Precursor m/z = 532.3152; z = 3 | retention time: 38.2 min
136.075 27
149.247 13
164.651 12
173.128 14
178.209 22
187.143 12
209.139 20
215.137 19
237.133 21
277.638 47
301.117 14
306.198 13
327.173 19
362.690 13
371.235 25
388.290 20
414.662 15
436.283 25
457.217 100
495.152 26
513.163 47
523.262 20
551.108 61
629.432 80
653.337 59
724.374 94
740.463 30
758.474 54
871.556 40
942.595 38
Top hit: HVGYPVALEGALKLK [almost certain]
Modifications: none; Matched intensity: 69%; Backbone bonds with an ion: 8 of 14; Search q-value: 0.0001; Measured neutral mass: 1593.924 Da; Order not fixed by the main ion series: H1-V2, G3-Y4, G10-L12, K13-K15
Fragment ions:
136.075 27 Imm-Y
149.247 13 unknown
164.651 12 unknown
173.128 14 unknown
178.209 22 unknown
187.143 12 unknown
209.139 20 a2
215.137 19 unknown
237.133 21 b2
277.638 47 b5^2+
301.117 14 unknown
306.198 13 unknown
327.173 19 b6^2+
362.690 13 b7^2+
371.235 25 unknown
388.290 20 y3
414.662 15 unknown
436.283 25 y8^2+
457.217 100 b4
495.152 26 unknown
513.163 47 unknown
523.262 20 unknown
551.108 61 unknown
629.432 80 y6
653.337 59 b6
724.374 94 b7
740.463 30 y7-H2O
758.474 54 y7
871.556 40 y8
942.595 38 y9

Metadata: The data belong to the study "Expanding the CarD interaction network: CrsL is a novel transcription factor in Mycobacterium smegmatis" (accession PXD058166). The sample originates from Mycolicibacterium smegmatis. The sample: material: cells; genotype: ApeB-FLAG; treatment: anhydrotetracycline induction; dose: 10 ng/mL anhydrotetracycline; time: stationary phase (24 h); medium: Middlebrook 7H9 with 0.2% glycerol and 0.05% Tween 80; extract: anti-FLAG immunoprecipitation eluate. Proteolytic enzyme: trypsin. Precursors were fragmented using HCD; instrument: Orbitrap Fusion Lumos.